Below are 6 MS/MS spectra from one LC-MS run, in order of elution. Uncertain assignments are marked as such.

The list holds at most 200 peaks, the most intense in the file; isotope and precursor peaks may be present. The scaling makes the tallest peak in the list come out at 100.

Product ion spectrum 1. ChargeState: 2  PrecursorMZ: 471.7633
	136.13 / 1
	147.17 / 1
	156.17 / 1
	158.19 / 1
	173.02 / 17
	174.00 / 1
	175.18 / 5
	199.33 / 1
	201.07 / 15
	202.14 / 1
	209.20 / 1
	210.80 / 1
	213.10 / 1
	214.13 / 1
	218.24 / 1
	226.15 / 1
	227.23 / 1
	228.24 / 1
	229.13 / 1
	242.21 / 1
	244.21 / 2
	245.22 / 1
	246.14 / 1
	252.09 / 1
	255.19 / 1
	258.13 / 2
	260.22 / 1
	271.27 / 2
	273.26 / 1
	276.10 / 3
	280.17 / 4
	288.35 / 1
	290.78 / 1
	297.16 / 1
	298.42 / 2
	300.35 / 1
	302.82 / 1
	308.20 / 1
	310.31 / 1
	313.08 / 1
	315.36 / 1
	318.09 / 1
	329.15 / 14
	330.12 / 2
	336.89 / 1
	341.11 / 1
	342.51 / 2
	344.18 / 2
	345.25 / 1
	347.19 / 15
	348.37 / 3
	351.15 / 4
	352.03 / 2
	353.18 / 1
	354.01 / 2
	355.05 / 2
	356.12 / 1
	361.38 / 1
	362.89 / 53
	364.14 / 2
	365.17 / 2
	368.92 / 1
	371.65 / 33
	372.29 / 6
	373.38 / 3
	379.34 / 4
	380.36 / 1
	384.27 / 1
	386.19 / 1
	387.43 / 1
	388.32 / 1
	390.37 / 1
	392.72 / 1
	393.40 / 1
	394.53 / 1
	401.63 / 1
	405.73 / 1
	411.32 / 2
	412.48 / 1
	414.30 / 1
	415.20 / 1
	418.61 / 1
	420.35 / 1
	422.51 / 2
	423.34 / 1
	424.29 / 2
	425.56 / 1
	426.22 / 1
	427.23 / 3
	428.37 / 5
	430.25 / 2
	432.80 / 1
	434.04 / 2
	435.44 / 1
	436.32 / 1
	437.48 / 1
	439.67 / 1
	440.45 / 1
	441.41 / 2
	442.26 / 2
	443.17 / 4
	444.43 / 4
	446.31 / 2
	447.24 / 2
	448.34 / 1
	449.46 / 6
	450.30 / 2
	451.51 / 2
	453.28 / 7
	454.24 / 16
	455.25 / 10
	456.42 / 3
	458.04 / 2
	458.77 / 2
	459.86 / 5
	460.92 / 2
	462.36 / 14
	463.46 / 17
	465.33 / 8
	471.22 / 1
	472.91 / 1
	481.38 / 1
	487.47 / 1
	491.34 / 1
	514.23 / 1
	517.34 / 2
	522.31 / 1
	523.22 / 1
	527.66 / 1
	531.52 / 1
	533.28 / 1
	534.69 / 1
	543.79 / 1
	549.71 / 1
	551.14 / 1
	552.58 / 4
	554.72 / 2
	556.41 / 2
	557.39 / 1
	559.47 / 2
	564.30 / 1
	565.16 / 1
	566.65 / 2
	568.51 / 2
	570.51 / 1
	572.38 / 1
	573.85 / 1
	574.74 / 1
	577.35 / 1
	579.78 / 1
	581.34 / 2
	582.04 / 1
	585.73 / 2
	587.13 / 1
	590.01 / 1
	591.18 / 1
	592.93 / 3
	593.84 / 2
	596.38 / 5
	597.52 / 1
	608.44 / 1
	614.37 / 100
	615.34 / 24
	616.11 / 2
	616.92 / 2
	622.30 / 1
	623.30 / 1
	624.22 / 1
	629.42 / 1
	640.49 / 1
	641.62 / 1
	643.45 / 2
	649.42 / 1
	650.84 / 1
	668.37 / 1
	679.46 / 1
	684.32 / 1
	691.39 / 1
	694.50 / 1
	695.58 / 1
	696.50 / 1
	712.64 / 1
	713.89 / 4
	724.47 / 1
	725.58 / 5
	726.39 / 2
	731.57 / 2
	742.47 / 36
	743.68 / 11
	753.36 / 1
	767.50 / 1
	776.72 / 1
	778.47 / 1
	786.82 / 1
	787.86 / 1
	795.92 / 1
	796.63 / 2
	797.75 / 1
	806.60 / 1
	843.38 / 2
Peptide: SLQPAVAEK
Conf.: 0.98
Other candidates: none close
Elemental formula: C41H71N11O14
Theoretical neutral mass: 941.5182 Da
Protein's organism: Homo sapiens
Peak assignments: 173.02 is a_2; 201.07 is b_2; 258.13 is y_2-H2O; 276.10 is y_2; 329.15 is b_3; 347.19 is y_3; 362.89 is y_7-H2O^2; 371.65 is y_7^2; 446.31 is y_4; 614.37 is y_6; 615.34 is y_6+i; 742.47 is y_7

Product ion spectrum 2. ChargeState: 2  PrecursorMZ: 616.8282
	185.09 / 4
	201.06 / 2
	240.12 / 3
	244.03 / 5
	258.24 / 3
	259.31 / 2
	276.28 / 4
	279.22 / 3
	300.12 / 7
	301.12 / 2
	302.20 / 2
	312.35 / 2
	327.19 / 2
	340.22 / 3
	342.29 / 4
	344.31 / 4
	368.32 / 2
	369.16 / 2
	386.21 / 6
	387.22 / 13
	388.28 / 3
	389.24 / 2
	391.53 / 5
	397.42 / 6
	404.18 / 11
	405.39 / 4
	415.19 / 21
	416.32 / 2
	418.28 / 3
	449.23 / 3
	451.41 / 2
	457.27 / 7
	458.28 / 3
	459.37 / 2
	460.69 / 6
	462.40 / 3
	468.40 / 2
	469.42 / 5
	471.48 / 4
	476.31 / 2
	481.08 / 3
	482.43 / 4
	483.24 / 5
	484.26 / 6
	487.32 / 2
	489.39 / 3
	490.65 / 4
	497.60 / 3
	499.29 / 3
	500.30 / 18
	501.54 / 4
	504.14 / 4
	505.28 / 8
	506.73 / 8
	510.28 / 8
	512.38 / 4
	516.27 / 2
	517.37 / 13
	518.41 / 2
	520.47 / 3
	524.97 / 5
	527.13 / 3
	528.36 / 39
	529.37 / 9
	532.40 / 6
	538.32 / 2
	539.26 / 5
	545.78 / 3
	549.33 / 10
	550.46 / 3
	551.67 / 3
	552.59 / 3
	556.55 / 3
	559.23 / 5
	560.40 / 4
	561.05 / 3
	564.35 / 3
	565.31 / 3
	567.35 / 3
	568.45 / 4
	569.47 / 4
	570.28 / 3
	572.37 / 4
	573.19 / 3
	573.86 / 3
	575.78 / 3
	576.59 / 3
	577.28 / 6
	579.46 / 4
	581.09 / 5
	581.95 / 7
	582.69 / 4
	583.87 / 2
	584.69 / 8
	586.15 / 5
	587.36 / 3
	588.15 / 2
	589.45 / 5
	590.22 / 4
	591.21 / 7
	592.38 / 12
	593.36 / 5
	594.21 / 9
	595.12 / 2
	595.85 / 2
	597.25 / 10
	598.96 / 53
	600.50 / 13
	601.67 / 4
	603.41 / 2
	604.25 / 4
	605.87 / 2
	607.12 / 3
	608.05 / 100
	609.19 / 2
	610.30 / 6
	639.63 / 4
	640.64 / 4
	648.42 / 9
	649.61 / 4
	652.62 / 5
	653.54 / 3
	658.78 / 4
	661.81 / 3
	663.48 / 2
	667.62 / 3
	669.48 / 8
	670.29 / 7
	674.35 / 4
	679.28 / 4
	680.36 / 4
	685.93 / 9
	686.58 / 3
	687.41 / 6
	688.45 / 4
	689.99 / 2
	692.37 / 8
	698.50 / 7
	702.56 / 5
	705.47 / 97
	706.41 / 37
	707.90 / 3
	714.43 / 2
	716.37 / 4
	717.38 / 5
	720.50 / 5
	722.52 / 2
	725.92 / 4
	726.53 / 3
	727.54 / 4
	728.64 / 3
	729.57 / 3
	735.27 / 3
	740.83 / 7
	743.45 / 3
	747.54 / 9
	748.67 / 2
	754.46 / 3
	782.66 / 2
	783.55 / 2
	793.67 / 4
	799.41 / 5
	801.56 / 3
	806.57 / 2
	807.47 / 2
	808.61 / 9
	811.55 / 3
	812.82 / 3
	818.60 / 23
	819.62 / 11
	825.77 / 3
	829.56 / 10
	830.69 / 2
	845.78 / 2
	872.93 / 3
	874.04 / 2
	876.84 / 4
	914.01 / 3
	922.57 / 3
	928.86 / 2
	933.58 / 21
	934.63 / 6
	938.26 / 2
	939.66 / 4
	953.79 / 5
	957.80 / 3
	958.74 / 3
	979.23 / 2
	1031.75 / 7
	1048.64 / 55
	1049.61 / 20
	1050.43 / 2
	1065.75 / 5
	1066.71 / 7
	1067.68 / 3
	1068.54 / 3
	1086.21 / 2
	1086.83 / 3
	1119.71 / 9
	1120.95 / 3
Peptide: no confident match

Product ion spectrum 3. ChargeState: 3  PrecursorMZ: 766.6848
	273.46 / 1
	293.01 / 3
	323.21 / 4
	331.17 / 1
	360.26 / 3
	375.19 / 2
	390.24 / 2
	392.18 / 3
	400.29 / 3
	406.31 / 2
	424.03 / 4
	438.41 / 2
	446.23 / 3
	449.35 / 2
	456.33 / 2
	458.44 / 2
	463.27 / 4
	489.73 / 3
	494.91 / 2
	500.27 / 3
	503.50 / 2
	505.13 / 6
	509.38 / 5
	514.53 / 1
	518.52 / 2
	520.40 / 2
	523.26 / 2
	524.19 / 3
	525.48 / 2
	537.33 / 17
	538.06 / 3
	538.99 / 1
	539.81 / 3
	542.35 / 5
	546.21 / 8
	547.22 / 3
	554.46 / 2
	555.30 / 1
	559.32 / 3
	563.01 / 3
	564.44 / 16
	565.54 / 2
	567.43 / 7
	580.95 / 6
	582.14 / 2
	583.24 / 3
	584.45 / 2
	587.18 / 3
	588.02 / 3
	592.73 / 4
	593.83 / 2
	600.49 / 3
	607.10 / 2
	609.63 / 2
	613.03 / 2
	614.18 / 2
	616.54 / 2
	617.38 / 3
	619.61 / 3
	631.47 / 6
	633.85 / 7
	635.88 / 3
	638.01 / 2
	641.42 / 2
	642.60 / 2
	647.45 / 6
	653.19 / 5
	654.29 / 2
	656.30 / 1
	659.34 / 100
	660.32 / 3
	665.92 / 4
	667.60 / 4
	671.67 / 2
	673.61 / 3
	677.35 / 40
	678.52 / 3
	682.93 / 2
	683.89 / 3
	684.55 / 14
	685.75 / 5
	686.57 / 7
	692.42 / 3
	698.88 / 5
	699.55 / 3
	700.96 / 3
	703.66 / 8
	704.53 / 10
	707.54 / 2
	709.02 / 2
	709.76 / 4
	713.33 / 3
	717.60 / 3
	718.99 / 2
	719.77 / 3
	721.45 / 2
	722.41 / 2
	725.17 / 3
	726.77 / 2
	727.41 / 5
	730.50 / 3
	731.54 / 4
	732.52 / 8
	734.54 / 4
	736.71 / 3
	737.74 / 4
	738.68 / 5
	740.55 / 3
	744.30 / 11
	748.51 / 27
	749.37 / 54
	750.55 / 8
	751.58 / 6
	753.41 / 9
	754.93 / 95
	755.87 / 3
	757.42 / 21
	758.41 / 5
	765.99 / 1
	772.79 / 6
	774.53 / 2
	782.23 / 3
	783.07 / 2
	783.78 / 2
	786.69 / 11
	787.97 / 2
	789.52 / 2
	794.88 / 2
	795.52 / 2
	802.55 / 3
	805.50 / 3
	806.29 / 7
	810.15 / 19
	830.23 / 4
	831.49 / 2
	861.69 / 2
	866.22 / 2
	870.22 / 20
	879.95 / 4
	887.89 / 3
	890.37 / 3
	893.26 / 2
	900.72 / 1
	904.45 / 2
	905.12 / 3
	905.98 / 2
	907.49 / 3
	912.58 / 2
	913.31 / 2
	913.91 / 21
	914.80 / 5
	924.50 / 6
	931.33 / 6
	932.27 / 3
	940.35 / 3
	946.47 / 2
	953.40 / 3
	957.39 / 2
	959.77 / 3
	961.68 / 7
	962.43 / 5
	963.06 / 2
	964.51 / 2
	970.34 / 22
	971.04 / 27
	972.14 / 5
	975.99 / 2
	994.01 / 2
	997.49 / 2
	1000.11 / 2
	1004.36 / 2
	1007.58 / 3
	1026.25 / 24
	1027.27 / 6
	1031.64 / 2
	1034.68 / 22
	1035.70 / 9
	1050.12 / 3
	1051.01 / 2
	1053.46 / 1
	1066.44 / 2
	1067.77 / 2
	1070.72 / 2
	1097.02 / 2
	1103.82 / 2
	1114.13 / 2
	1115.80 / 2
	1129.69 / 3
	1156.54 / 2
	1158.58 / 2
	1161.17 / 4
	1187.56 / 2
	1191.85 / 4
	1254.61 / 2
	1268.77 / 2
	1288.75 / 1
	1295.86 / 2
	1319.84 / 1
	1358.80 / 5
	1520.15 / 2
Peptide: none found

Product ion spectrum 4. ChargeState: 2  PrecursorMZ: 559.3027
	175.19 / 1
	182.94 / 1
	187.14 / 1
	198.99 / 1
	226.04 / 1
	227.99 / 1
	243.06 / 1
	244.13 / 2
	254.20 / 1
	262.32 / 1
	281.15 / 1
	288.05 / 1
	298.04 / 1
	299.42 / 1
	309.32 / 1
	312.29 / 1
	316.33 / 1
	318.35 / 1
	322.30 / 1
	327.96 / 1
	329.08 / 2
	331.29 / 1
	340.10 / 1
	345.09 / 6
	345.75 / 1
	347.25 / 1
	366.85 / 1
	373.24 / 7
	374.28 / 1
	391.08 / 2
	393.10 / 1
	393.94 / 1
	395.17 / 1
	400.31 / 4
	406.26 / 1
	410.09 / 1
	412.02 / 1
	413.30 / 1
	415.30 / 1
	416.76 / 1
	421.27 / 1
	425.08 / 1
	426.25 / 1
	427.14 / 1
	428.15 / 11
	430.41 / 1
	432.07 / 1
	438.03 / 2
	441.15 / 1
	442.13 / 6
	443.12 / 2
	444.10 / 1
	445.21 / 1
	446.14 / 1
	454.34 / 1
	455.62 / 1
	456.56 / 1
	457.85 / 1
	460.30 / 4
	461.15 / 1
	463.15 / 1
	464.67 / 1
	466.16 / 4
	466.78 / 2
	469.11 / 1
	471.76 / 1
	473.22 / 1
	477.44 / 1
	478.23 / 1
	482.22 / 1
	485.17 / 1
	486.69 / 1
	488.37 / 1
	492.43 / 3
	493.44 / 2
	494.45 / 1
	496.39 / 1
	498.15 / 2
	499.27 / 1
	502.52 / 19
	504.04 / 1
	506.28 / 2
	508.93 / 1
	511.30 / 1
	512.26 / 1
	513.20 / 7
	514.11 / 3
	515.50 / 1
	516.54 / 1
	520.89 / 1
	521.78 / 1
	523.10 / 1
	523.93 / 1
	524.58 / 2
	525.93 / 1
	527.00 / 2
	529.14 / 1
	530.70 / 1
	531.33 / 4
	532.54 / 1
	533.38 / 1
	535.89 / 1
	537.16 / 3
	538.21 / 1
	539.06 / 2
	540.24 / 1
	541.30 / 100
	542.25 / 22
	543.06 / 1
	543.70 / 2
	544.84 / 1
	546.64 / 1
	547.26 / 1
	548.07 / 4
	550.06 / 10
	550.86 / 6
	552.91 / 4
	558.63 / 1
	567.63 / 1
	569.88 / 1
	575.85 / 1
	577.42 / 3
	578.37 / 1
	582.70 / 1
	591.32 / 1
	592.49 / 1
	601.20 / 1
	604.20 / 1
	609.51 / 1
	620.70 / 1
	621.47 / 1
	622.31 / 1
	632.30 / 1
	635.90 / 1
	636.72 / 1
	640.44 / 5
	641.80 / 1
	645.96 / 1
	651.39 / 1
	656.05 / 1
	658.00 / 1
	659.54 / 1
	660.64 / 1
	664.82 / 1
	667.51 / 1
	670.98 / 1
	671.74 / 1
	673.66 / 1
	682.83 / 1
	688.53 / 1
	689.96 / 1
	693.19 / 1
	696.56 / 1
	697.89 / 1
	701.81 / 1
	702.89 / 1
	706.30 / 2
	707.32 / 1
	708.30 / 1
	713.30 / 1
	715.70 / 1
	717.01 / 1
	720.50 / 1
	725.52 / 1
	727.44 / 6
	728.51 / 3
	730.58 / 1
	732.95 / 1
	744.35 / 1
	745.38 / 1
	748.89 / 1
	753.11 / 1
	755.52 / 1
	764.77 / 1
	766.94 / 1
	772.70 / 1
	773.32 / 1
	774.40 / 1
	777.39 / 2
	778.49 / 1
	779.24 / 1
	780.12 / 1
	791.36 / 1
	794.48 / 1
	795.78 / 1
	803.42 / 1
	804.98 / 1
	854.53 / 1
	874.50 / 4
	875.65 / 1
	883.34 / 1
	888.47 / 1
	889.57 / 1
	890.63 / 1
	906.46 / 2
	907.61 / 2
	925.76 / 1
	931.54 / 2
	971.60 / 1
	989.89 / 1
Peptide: ENFSVPVGLR
Conf.: 0.75
Other candidates: something unlisted 0.25
Peak assignments: 244.13 is b_2; 345.09 is y_3; 373.24 is b_3-H2O; 374.28 is b_3-H2O+i; 391.08 is b_3; 460.30 is b_4-H2O; 461.15 is b_4-H2O+i; 541.30 is y_5; 542.25 is y_5+i; 550.06 is precursor-H2O^2; 640.44 is y_6; 727.44 is y_7; 728.51 is y_7+i; 874.50 is y_8; 875.65 is y_8+i

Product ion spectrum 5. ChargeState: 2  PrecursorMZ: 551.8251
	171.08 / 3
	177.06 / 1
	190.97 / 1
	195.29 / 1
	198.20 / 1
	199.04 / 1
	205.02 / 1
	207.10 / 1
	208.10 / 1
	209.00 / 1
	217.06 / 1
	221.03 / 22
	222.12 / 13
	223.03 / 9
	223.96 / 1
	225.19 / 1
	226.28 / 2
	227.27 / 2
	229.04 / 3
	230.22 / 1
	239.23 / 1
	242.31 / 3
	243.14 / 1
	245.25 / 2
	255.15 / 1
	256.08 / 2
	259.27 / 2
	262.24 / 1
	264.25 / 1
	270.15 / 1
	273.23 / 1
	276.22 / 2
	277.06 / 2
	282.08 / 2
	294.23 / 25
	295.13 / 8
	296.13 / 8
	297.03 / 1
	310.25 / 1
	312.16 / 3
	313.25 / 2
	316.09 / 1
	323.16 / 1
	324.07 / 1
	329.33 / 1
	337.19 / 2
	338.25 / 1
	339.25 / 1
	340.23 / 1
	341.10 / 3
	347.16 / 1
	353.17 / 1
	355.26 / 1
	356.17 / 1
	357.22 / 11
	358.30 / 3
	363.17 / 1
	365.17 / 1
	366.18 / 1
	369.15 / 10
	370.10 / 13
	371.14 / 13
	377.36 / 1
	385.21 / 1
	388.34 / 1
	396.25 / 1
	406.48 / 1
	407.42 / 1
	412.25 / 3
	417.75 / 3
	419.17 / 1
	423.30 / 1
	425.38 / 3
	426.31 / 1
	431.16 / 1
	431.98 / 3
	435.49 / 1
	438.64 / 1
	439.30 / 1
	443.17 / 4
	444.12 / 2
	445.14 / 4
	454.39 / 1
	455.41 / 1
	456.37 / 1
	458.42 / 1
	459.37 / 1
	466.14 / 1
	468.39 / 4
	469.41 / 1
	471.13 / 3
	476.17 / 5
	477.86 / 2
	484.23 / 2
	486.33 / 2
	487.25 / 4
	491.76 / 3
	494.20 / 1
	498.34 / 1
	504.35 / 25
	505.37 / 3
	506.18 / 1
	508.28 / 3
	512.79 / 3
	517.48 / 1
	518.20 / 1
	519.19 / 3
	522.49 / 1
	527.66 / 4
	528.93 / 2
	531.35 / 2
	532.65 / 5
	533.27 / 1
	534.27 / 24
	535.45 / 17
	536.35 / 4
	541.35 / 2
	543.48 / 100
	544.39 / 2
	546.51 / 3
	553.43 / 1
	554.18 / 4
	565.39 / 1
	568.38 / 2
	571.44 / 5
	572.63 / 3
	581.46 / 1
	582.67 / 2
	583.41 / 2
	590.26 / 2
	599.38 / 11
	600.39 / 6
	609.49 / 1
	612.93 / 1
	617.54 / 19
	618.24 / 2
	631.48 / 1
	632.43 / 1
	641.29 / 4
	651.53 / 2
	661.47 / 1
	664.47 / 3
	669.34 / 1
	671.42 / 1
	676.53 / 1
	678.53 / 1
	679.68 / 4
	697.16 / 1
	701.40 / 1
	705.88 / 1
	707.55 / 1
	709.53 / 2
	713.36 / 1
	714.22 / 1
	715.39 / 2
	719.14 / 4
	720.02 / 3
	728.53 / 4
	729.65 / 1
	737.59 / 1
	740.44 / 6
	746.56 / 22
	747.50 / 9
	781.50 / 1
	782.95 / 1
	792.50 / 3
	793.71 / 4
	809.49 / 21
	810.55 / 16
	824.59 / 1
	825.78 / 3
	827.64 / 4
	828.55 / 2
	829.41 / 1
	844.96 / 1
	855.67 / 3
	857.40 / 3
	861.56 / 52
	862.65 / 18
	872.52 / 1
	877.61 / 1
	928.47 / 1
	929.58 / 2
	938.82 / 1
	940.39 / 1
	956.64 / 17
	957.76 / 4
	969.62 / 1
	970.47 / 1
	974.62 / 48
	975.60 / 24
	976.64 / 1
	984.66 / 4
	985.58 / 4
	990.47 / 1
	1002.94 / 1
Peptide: KLDELPIFK
Conf.: 0.95
Other candidates: none close
Elemental formula: C53H87N11O14
Theoretical neutral mass: 1101.6434 Da
Protein's organism: Homo sapiens
Peak assignments: 242.31 is b_2; 276.22 is y_2-H2O; 294.23 is y_2; 357.22 is b_3; 358.30 is b_3+i; 468.39 is b_4-H2O; 469.41 is b_4-H2O+i; 486.33 is b_4; 504.35 is y_4; 505.37 is y_4+i; 571.44 is a_5; 599.38 is b_5; 617.54 is y_5; 728.53 is y_6-H2O; 729.65 is y_6-H2O+i; 746.56 is y_6; 747.50 is y_6+i; 792.50 is b_7-NH3; 809.49 is b_7; 861.56 is y_7; 862.65 is y_7+i; 956.64 is b_8; 957.76 is b_8+i; 974.62 is y_8; 975.60 is y_8+i

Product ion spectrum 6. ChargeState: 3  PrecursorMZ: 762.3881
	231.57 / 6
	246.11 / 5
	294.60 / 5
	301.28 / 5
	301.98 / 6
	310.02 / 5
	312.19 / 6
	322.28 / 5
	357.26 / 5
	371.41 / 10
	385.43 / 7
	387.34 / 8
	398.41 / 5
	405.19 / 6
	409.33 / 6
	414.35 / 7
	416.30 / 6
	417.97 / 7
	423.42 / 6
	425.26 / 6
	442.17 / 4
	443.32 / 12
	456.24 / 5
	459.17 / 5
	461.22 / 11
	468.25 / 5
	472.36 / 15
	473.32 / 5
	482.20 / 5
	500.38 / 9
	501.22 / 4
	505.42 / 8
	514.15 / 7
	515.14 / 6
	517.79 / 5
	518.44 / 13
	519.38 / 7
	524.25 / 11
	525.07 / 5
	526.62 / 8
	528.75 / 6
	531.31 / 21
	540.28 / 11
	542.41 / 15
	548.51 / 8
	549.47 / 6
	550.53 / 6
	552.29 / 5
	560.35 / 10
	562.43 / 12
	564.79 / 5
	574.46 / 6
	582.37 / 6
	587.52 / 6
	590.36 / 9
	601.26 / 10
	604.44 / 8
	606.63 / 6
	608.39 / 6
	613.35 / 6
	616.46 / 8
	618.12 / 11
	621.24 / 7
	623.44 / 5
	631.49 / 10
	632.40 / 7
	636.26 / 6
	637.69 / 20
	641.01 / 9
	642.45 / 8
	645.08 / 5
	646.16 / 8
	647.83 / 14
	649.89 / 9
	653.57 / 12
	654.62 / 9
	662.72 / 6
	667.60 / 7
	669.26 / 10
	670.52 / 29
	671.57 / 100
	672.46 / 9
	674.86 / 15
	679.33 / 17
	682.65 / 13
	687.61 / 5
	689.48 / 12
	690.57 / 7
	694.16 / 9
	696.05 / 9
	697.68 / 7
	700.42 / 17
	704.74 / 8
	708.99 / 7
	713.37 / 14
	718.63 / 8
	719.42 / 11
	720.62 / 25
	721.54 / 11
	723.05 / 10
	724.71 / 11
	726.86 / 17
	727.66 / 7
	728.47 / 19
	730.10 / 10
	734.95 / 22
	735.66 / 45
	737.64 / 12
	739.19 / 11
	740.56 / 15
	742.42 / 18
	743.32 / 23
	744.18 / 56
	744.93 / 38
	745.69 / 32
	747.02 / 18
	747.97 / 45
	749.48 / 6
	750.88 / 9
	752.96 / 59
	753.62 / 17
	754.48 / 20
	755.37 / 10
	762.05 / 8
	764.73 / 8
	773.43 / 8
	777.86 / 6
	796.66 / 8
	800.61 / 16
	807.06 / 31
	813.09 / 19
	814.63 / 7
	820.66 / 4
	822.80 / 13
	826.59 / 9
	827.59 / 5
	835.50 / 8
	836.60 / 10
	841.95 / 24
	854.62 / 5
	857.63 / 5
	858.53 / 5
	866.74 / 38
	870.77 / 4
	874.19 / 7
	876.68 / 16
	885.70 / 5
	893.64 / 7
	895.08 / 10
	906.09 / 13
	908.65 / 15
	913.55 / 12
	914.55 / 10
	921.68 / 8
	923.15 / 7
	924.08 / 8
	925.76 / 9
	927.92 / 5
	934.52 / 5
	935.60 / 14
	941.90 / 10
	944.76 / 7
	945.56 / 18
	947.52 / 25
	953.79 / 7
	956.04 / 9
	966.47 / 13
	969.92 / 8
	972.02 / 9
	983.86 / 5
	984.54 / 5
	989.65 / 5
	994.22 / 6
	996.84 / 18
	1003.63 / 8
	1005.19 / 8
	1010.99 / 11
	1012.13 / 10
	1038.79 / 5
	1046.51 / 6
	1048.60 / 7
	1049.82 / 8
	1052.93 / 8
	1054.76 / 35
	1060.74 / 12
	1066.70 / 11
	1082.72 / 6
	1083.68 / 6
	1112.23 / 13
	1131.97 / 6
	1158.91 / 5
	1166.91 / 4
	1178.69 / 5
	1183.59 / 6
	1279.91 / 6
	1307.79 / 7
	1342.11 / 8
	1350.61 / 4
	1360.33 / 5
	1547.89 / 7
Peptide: unknown

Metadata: Source species: Homo sapiens. The digesting enzyme was trypsin. The fragmentation method was CID, and the measurements were made on LTQ Orbitrap Velos. Expect fragment mass errors of up to 0.5 m/z.